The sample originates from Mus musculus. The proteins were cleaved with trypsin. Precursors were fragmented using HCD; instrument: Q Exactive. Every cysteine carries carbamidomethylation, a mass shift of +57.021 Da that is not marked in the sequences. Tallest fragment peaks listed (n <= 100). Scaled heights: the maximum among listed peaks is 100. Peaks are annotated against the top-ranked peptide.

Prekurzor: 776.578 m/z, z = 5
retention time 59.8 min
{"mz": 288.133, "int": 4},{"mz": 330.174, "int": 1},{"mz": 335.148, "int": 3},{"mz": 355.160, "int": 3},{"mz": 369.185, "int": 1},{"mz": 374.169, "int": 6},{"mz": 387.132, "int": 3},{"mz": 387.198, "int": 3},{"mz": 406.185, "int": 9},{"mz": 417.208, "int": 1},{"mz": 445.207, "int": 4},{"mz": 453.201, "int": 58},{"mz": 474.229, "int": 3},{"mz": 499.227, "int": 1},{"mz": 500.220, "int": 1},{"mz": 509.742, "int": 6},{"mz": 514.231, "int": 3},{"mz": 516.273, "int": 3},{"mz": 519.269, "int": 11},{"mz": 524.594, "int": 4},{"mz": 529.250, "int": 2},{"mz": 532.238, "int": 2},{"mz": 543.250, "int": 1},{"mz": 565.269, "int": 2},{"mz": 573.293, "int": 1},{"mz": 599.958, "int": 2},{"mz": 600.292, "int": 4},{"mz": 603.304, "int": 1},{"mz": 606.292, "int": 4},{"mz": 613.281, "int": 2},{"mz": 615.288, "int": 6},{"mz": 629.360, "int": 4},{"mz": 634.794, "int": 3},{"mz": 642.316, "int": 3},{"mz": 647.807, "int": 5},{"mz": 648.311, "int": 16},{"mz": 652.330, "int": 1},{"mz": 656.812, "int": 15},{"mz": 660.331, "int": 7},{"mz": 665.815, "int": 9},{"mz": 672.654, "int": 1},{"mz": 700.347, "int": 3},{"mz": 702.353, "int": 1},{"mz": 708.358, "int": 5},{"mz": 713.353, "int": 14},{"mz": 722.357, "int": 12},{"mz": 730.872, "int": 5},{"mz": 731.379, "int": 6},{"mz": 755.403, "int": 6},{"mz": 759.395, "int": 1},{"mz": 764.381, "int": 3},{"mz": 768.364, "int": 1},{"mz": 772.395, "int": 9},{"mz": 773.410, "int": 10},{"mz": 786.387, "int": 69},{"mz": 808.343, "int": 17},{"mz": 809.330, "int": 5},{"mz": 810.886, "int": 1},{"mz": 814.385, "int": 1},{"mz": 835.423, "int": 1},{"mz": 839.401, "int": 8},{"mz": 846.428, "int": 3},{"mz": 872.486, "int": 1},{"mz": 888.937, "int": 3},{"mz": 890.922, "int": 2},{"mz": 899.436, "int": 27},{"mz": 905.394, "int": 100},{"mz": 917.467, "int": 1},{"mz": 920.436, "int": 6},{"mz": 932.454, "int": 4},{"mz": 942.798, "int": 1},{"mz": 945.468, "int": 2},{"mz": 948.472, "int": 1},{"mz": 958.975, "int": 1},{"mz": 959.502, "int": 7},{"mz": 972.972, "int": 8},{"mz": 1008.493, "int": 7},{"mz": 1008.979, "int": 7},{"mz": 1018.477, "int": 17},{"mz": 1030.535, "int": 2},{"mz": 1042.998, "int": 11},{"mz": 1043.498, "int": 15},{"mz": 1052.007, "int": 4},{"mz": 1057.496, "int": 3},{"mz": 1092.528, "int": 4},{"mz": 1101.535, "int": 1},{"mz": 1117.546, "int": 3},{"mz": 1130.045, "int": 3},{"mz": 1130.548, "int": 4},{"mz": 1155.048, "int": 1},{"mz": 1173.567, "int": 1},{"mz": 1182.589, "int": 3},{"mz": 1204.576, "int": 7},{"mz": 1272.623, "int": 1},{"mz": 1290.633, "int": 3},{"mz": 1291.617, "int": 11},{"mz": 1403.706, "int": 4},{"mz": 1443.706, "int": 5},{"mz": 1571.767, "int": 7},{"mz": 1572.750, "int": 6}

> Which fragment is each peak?
m/z 335.148: y2
m/z 406.185: y3
m/z 519.269: y4
m/z 648.311: y5
m/z 808.343: y6
m/z 905.394: y7
m/z 453.201: y7^2
m/z 1018.477: y8
m/z 509.742: y8^2
m/z 1117.546: y9
m/z 1204.576: y10
m/z 1291.617: y11
m/z 810.886: y13^2
m/z 839.401: y14^2
m/z 888.937: y15^2
m/z 932.454: y16^2
m/z 499.227: b4
m/z 920.436: b8
m/z 1057.496: b9
m/z 529.250: b9^2
m/z 615.288: b11^2
m/z 665.815: b12^2
m/z 1443.706: b13
m/z 722.357: b13^2
m/z 1571.767: b14
m/z 786.387: b14^2
m/z 524.594: b14^3
m/z 899.436: b16^2
m/z 599.958: b16^3
m/z 972.972: b17^2
m/z 1008.493: b18^2
m/z 672.654: b18^3
m/z 1052.007: b19^2
m/z 1101.535: b20^2
m/z 1130.045: b21^2
m/z 1173.567: b22^2
m/z 958.975: y17-H2O^2
m/z 606.292: b11-H2O^2
m/z 656.812: b12-H2O^2
m/z 713.353: b13-H2O^2
m/z 890.922: b16-NH3^2
m/z 1042.998: b19-H2O^2
m/z 1043.498: b19-NH3^2
m/z 1092.528: b20-H2O^2
m/z 330.174: internal SK(+114.04)
m/z 355.160: internal QPE
m/z 369.185: internal GSK(+114.04)-H2O
m/z 374.169: internal PEF
m/z 387.132: internal PCE
m/z 387.198: internal GSK(+114.04)
m/z 417.208: internal SK(+114.04)S
m/z 445.207: internal PEFA
m/z 474.229: internal GSK(+114.04)S
m/z 516.273: internal K(+114.04)SSV
m/z 532.238: internal PEFAS
m/z 1130.548: b21^2 M+1

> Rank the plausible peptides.
DVFHNHGIHATTIQPEFASVGSK(+114.04)SSVLPCELACR [confident, 99%]

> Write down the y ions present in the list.
y2, y3, y4, y5, y6, y7, y8, y9, y10, y11, y13, y14, y15 and y16.

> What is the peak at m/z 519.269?
mz=519.269; ion=y4; description=the last 4 residues (LACR), charge 1+

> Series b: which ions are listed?
b4, b8, b9, b11, b12, b13, b14, b16, b17, b18, b19, b20, b21 and b22.

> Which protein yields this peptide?
Proton-coupled zinc antiporter SLC30A1 (Slc30a1, Q60738), residues 400 to 433.